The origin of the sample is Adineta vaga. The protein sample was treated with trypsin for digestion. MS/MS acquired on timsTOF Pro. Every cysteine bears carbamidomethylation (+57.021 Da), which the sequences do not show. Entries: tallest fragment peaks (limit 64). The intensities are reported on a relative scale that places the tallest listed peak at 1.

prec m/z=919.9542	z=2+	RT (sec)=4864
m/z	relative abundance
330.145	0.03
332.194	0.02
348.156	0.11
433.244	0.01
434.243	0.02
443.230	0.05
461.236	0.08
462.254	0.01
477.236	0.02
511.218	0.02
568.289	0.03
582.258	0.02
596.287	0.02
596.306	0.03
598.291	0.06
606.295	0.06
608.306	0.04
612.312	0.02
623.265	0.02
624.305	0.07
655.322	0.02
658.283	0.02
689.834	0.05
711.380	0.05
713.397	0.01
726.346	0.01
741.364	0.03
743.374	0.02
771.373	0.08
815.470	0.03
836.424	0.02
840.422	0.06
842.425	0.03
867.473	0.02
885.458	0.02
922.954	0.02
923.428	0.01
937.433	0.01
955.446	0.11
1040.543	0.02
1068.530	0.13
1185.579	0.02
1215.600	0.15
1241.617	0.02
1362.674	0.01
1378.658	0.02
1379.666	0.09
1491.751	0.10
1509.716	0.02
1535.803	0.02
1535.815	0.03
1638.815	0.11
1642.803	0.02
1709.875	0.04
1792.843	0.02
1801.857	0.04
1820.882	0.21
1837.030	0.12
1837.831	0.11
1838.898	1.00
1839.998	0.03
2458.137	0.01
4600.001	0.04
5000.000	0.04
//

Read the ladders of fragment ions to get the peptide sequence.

With m/z 919.9542 and charge 2+, the precursor has a neutral mass of 1837.894 Da.

Reading the y ions from the C-terminus, with water plus a proton (19.018) as the start:
y ion 332.194: +313.176 = residues left unassigned
y ion 598.291: +266.097 = a gap that could be E + H
y ion 711.380: +113.089 = L/I
y ion 840.422: +129.042 = E
y ion 955.446: +115.024 = D
y ion 1068.530: +113.084 = L/I
y ion 1215.600: +147.070 = F
y ion 1491.751: +276.151 = a gap that could be L/I + Y
y ion 1638.815: +147.064 = F
MH+ exceeds the last y ion by 200.09, corresponding to a gap that could be A + E

Starting from a proton (1.007), the b series reads from the N-terminus:
b ion 348.156: +347.149 = residues left unassigned
b ion 461.236: +113.080 = L/I
b ion 624.305: +163.069 = Y
b ion 771.373: +147.068 = F
b ion 1241.617: +470.244 = residues left unassigned
b ion 1378.658: +137.041 = H

Given the precursor mass, the b ion at 1378.658 and the y ion at 332.194 break bonds that are 129.06 apart: E

Partial sequence: [200.09]FLYFLDELHE[313.176]. I and L are not distinguished.

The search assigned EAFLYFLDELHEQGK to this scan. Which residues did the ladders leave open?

The gap of 200.09 is EA, calculated 200.080.
The gap of 313.176 is QGK, calculated 313.175.
The peptide's calculated mass is 1837.889 Da.

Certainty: near certain, 99%
Fragment ions:
ion	m/z
p	1838.898
y10	1215.600
y9	1068.530
b3	348.156
y13	1638.815
y8	955.446
y12	1491.751
b4	461.236
b6	771.373
b5	624.305
y7	840.422
y5	598.291
b5-H2O	606.295
b11++	689.834
y6	711.380
b4-H2O	443.230
y10++	608.306
y14	1709.875
b3-H2O	330.145
a5	596.306
b11	1378.658
y3	332.194
a6	743.374
b10	1241.617
y8-H2O	937.433
a4	433.244